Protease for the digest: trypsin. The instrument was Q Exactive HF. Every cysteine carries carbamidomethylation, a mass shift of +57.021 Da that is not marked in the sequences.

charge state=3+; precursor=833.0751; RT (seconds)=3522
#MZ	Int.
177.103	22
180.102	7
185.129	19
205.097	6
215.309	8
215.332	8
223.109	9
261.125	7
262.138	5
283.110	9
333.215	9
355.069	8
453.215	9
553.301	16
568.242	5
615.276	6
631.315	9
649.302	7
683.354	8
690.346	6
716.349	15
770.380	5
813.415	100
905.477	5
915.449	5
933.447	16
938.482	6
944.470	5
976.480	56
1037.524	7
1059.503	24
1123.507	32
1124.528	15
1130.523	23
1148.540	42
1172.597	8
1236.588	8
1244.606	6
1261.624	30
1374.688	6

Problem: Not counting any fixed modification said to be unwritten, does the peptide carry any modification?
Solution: Yes, namely oxidation on M13.

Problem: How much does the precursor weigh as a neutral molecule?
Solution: Applying (m/z − 1.00728) × 3 yields 2496.203 Da.

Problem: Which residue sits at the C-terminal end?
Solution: Lysine, i.e. K.

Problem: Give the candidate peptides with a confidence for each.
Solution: GFIDLHSYSQLLM[Oxidation]YPYGYSVK
Assignment confidence: very high, 99%

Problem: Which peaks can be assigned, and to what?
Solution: y7 813.42; y8 976.48; b10 1148.54; y9 1123.51; b11 1261.62; b10-H2O 1130.52; a2 177.10; b8 933.45; y5 553.30; y6 716.35; y3 333.22; b11 2+ 631.32; y10 1236.59; b6 683.35; y10-CH4SO 1172.60; internal LM[Oxidation] 261.13; b2 205.10; b11-NH3 1244.61; b12 1374.69; internal PYGYS 568.24; b8-H2O 915.45; b7 770.38

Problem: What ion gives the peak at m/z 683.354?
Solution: mz=683.354; ion=b6; description=the first 6 residues (GFIDLH), charge 1+

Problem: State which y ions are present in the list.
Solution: y3, y5, y6, y7, y8, y9 and y10.